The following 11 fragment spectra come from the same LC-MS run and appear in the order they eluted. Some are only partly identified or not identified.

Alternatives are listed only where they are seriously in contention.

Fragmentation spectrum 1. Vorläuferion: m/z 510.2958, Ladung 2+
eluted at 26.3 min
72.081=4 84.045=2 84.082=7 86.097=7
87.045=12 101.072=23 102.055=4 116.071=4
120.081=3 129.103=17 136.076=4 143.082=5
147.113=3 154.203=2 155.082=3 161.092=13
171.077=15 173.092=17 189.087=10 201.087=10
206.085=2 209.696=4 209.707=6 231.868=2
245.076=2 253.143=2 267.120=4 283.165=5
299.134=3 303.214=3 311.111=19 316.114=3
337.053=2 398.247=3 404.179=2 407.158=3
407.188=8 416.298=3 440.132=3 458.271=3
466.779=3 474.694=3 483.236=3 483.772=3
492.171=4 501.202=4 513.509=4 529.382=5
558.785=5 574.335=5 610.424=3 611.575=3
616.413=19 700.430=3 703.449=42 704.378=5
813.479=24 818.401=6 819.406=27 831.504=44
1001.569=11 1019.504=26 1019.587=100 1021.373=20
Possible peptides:
- STQSSLLRK, near certain
Elemental formula: C42H78N14O15
Calculated monoisotopic mass: 1018.5771 Da
Intensity explained: 52%
Precursor neutral mass: 1018.577 Da
Marked peaks:
- 147.113: y1+
- 303.214: y2+
- 416.298: y3+
- 529.382: y4+
- 616.413: y5+
- 703.449: y6+
- 831.504: y7+
- 466.779: y8++
- 189.087: b2+
- 404.179: b4+
- 129.103: y1-H2O+
- 458.271: y8-NH3++
- 171.077: b2-H2O+
- 299.134: b3-H2O+
- 161.092: a2+
- 1019.587: parent+
- 84.045: imm Q-NH3
- 84.082: imm K-NH3
- 86.097: imm L/I
- 101.072: imm Q

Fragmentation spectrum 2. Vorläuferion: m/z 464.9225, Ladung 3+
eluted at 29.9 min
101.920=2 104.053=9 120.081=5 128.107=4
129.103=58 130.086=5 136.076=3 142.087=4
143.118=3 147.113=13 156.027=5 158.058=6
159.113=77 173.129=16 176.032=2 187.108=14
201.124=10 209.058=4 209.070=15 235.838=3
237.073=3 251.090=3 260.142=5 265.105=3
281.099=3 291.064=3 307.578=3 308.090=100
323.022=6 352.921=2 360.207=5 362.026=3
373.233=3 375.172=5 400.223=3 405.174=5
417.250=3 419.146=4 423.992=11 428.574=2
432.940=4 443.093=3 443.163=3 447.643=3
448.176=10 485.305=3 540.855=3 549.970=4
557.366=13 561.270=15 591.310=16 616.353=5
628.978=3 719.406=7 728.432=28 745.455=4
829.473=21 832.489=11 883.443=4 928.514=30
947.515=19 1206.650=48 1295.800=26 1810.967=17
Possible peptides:
- SVMKDIKNTTQK, near certain
Elemental formula: C58H105N17O20S
Calculated monoisotopic mass: 1391.7442 Da
Intensity explained: 42%
Precursor neutral mass: 1391.746 Da
Marked peaks:
- 147.113: y1+
- 591.310: y5+
- 719.406: y6+
- 360.207: y6++
- 832.489: y7+
- 947.515: y8+
- 1206.650: y10+
- 187.108: b2+
- 561.270: b5+
- 129.103: y1-H2O+
- 130.086: y1-NH3+
- 159.113: a2+
- 375.172: int. MKD
- 485.305: int. KDIK
- 104.053: imm M

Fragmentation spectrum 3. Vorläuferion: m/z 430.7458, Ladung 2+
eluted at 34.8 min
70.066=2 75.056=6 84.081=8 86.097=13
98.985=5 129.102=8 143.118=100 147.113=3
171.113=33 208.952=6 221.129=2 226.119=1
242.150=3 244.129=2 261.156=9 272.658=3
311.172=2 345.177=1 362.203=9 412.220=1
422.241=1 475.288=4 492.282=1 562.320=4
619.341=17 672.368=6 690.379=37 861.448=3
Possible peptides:
- GIAGSLTNK, near certain
Elemental formula: C36H65N11O13
Calculated monoisotopic mass: 859.4763 Da
Intensity explained: 89%
Precursor neutral mass: 859.477 Da
Marked peaks:
- 147.113: y1+
- 261.156: y2+
- 362.203: y3+
- 475.288: y4+
- 562.320: y5+
- 619.341: y6+
- 690.379: y7+
- 171.113: b2+
- 242.150: b3+
- 129.102: y1-H2O+
- 244.129: y2-NH3+
- 345.177: y3-NH3+
- 272.658: y5-H2O++
- 672.368: y7-H2O+
- 143.118: a2+
- 84.081: imm K-NH3
- 86.097: imm L/I

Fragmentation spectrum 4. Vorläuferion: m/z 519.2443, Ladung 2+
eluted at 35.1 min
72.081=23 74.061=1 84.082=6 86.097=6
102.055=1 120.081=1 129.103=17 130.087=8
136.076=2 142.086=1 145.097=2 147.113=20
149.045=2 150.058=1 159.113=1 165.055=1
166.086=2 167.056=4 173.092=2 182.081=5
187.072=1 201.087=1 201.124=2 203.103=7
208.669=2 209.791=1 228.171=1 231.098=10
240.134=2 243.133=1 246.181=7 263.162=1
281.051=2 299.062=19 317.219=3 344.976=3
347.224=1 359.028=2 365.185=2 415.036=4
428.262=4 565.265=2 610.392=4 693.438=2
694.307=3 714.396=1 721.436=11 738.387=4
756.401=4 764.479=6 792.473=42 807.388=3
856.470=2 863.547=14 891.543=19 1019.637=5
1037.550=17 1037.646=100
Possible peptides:
- TEIEAEKSM, likely
- TEIEM[+15.9949]DGKV, long shot
The fragments do not clearly separate these candidates.
Precursor neutral mass: 1036.474 Da
Marked peaks, assuming the first:
- 150.058: y1+
- 365.185: y3+
- 565.265: y5+
- 694.307: y6+
- 807.388: y7+
- 231.098: b2+
- 74.061: a1+
- 203.103: a2+
- 84.082: imm K-NH3
- 86.097: imm L/I
- 102.055: imm E
Apparently also in the isolation window: ATVRPPVAVK, charge 2, m/z 519.33; its peaks: y1+ 147.113, b2+ 173.092, y2+ 246.181, y3+ 317.219, b4+ 428.262, y6+ 610.392, b7+ 721.436, b8+ 792.473, b9+ 891.543

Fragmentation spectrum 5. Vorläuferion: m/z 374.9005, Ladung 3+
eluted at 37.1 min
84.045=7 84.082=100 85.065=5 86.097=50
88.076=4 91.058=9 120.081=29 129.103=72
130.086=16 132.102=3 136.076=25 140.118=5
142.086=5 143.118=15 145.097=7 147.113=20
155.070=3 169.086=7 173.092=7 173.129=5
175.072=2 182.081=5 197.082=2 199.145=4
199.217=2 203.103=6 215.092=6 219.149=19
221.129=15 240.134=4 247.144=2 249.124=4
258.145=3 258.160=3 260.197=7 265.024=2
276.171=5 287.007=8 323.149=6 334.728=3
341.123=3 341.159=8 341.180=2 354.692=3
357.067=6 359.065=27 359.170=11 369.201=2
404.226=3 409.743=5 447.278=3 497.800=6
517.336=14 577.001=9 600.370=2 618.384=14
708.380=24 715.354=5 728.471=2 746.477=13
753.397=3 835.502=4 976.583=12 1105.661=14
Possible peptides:
- KTFKTGSILK, near certain
Elemental formula: C52H91N13O14
Calculated monoisotopic mass: 1121.6808 Da
Intensity explained: 52%
Precursor neutral mass: 1121.680 Da
Marked peaks:
- 147.113: y1+
- 260.197: y2+
- 517.336: y5+
- 618.384: y6+
- 746.477: y7+
- 447.278: y8++
- 497.800: y9++
- 976.583: b9+
- 129.103: y1-H2O+
- 130.086: y1-NH3+
- 600.370: y6-H2O+
- 728.471: y7-H2O+
- 240.134: int. GSI-H2O
- 258.145: int. GSI
- 84.082: imm K-NH3
- 86.097: imm L/I
- 120.081: imm F

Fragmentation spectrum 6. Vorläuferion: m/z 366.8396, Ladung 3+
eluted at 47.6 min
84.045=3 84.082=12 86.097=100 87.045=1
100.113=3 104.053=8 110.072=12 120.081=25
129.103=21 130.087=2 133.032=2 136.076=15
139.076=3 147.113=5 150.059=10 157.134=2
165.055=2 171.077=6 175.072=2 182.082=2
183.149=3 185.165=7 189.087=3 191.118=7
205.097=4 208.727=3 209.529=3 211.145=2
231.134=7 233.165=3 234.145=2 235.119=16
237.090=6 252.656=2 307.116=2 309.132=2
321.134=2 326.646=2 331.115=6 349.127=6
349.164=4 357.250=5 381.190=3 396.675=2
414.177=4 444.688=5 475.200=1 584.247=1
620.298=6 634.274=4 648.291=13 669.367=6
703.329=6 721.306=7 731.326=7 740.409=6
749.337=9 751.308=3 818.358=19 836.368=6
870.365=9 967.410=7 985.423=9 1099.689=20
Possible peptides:
- IPHEFHTSM, near certain
Elemental formula: C49H71N13O14S
Calculated monoisotopic mass: 1097.4964 Da
Intensity explained: 54%
Precursor neutral mass: 1097.497 Da
Marked peaks:
- 150.059: y1+
- 237.090: y2+
- 475.200: y4+
- 751.308: y6+
- 444.688: y7++
- 985.423: y8+
- 211.145: b2+
- 381.190: b6++
- 870.365: y7-H2O+
- 967.410: y8-H2O+
- 183.149: a2+
- 171.077: int. TS-H2O
- 189.087: int. TS
- 235.119: int. PH
- 414.177: int. HEF
- 648.291: int. PHEFH
- 749.337: int. PHEFHT
- 84.045: imm E-H2O
- 86.097: imm L/I
- 104.053: imm M
- 110.072: imm H
- 120.081: imm F

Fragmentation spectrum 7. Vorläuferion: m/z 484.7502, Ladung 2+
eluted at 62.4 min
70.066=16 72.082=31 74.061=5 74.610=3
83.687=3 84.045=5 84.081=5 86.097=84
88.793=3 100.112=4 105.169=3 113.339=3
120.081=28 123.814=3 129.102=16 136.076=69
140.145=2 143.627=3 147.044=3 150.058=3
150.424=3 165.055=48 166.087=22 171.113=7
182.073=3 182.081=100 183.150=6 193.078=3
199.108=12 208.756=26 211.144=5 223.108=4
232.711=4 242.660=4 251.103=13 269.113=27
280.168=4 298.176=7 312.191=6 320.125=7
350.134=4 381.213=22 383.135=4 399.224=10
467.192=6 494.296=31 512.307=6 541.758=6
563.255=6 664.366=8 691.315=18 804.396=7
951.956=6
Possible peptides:
- TPISITSSY, near certain
Elemental formula: C43H69N9O16
Calculated monoisotopic mass: 967.4862 Da
Intensity explained: 59%
Precursor neutral mass: 967.486 Da
Marked peaks:
- 182.081: y1+
- 269.113: y2+
- 199.108: b2+
- 312.191: b3+
- 399.224: b4+
- 512.307: b5+
- 251.103: y2-H2O+
- 381.213: b4-H2O+
- 494.296: b5-H2O+
- 74.061: a1+
- 171.113: a2+
- 183.150: int. PI-CO
- 211.144: int. PI
- 280.168: int. PIS-H2O
- 298.176: int. PIS
- 70.066: imm P
- 86.097: imm L/I
- 136.076: imm Y

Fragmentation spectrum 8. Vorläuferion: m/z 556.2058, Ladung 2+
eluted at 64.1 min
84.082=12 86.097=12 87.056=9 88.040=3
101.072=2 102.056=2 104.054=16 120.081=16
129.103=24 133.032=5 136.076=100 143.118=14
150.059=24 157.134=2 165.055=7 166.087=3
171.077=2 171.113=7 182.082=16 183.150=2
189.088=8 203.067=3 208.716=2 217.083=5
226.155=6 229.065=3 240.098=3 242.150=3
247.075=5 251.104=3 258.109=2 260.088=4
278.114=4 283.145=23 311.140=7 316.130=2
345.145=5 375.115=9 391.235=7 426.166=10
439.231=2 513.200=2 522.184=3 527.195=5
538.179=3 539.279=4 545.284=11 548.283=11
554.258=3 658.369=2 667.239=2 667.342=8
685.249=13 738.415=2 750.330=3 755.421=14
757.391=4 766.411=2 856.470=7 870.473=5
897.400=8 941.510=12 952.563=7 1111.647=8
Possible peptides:
- YFDSGDYNM, near certain
Elemental formula: C49H62N10O18S
Calculated monoisotopic mass: 1110.3964 Da
Intensity explained: 47%
Precursor neutral mass: 1110.397 Da
Marked peaks:
- 150.059: y1+
- 311.140: b2+
- 426.166: b3+
- 513.200: b4+
- 685.249: b6+
- 247.075: y2-NH3+
- 667.239: b6-H2O+
- 283.145: a2+
- 203.067: int. DS
- 260.088: int. DSG
- 278.114: int. YN
- 375.115: int. DSGD
- 87.056: imm N
- 88.040: imm D
- 104.054: imm M
- 120.081: imm F
- 136.076: imm Y

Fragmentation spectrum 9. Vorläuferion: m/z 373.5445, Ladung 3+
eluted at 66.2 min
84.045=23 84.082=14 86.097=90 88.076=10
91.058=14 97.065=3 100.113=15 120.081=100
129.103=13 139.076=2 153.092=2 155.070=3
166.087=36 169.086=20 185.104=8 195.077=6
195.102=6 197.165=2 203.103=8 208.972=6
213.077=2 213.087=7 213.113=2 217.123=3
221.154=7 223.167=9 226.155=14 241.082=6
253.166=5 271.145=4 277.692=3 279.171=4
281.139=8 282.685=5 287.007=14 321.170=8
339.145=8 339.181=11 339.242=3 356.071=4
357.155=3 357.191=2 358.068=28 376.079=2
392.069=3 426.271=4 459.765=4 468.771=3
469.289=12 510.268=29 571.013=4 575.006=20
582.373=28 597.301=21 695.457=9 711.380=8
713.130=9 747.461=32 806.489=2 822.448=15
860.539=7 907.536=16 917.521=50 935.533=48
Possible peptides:
- EELRSPKLF, near certain
Elemental formula: C51H83N13O15
Calculated monoisotopic mass: 1117.6132 Da
Intensity explained: 52%
Precursor neutral mass: 1117.612 Da
Marked peaks:
- 166.087: y1+
- 279.171: y2+
- 747.461: y6+
- 860.539: y7+
- 241.082: b2-H2O+
- 510.268: b4-H2O+
- 597.301: b5-H2O+
- 822.448: b7-H2O+
- 935.533: b8-H2O+
- 226.155: int. PK
- 426.271: int. SPKL
- 469.289: int. RSPK
- 84.045: imm E-H2O
- 84.082: imm K-NH3
- 86.097: imm L/I
- 120.081: imm F

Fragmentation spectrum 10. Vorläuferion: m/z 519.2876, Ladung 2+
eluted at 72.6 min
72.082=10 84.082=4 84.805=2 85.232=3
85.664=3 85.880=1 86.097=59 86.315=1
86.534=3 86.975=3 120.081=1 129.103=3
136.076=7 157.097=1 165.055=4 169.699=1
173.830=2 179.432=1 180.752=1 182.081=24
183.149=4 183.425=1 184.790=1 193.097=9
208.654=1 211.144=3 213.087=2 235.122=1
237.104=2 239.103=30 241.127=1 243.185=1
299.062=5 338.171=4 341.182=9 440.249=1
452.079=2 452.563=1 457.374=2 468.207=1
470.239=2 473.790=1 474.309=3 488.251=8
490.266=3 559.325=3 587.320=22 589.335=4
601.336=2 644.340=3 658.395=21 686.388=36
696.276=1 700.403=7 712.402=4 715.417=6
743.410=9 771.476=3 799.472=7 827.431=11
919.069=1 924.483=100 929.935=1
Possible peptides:
- IPDKFVVGY, near certain
Elemental formula: C51H76N10O13
Calculated monoisotopic mass: 1036.5593 Da
Intensity explained: 77%
Precursor neutral mass: 1036.561 Da
Marked peaks:
- 182.081: y1+
- 239.103: y2+
- 338.171: y3+
- 712.402: y6+
- 827.431: y7+
- 924.483: y8+
- 211.144: b2+
- 601.336: b5+
- 700.403: b6+
- 799.472: b7+
- 183.149: a2+
- 771.476: a7+
- 129.103: int. VG-CO
- 157.097: int. VG
- 213.087: int. PD
- 341.182: int. PDK
- 474.309: int. KFVV
- 488.251: int. PDKF
- 490.266: int. DKFV
- 587.320: int. PDKFV
- 686.388: int. PDKFVV
- 72.082: imm V
- 84.082: imm K-NH3
- 86.097: imm L/I
- 120.081: imm F
- 136.076: imm Y

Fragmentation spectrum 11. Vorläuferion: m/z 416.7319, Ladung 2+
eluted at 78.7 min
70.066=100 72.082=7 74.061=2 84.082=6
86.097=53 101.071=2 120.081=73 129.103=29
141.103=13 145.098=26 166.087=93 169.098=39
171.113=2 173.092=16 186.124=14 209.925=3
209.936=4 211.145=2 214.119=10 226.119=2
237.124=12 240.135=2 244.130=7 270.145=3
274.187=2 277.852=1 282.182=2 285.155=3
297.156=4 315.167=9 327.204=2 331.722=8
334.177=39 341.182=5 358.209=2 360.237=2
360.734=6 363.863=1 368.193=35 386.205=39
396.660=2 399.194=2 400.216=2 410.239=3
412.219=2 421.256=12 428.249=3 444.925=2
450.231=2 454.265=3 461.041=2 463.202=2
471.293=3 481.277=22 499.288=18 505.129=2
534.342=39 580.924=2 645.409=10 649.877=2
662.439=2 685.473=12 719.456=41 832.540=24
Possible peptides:
- TAAAALPAF, near certain
Elemental formula: C39H61N9O11
Calculated monoisotopic mass: 831.4491 Da
Intensity explained: 70%
Precursor neutral mass: 831.449 Da
Marked peaks:
- 166.087: y1+
- 237.124: y2+
- 334.177: y3+
- 173.092: b2+
- 244.130: b3+
- 315.167: b4+
- 386.205: b5+
- 499.288: b6+
- 226.119: b3-H2O+
- 297.156: b4-H2O+
- 368.193: b5-H2O+
- 481.277: b6-H2O+
- 74.061: a1+
- 145.098: a2+
- 358.209: a5+
- 471.293: a6+
- 141.103: int. PA-CO
- 169.098: int. PA
- 211.145: int. LP
- 214.119: int. AAA
- 282.182: int. ALP
- 285.155: int. AAAA
- 327.204: int. AAAL
- 70.066: imm P
- 86.097: imm L/I
- 120.081: imm F

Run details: Organism of origin: Homo sapiens. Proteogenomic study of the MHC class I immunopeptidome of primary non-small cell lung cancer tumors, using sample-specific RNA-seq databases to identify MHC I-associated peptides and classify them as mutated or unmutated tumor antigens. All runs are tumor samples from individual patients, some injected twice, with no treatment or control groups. The sample: material: lung tumor tissue; clinical group: non-small cell lung carcinoma; extract: MHC class I immunoprecipitation (W6/32), eluted peptides. No protease step here; the peptides were measured undigested. Acquired on orbitrap.